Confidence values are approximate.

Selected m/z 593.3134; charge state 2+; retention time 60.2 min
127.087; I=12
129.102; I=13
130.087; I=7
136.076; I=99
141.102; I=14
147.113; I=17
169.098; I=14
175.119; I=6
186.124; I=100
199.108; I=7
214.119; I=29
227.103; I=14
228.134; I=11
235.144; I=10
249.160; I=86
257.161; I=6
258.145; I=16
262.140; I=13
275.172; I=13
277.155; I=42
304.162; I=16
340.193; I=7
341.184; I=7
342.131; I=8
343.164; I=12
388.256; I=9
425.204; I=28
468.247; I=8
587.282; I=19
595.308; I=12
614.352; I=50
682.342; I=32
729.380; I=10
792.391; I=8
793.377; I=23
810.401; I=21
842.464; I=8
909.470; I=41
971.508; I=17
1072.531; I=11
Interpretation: LYVQSGIYDK
ID confidence: 0.99
Mods: none
Error: +3.8 ppm
Bonds covered: 8 of 9
Source protein: Aldehyde dehydrogenase domain-containing protein (101740694, A0A8R2APB6)
Position in protein: 295-304
Residues whose order the peaks leave open: G6-I7
Peak annotations: 129.102 (y1-H2O) | 130.087 (y1-NH3) | 136.076 (Imm-Y) | 147.113 (y1) | 228.134 (VQ internal) | 249.160 (a2) | 258.145 (SGI internal) | 262.140 (y2) | 277.155 (b2) | 425.204 (y3) | 595.308 (y5) | 682.342 (y6) | 792.391 (y7-H2O) | 793.377 (y7-NH3) | 810.401 (y7) | 909.470 (y8) | 1072.531 (y9)

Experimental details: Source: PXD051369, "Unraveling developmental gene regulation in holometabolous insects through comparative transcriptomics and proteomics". Origin (species): Bombyx mori. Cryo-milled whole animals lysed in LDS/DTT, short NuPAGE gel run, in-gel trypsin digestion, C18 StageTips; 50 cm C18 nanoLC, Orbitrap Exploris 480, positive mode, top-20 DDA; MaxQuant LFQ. Sample details: material: whole animal; time: egg, freshly laid (white); stage: egg. The digestion used trypsin. Fragment spectra were generated by HCD and measured on Orbitrap Exploris 480.